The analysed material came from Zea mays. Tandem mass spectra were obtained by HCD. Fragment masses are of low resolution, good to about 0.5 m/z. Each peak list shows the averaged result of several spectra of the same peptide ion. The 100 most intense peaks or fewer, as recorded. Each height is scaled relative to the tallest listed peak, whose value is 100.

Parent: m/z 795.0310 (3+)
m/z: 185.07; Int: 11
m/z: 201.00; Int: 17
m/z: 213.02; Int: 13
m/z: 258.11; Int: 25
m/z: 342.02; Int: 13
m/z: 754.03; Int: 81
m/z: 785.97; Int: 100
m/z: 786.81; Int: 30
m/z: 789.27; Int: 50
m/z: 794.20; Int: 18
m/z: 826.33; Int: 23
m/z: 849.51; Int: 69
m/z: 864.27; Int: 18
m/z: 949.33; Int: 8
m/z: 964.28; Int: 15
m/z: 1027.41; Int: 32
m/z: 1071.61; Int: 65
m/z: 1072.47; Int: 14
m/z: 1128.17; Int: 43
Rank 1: KLAEEDPDEYSNKDKTDEEK
Est. probability: 90%
Calculated mass: 2382.0711 Da; Bond coverage: 5 of 19
What each peak is: y7 = 864.27; y14++ = 849.51; y18++ = 1071.61; y19++ = 1128.17; b9 = 1027.41; y2-H2O = 258.11; precursor-H2O+++ = 789.27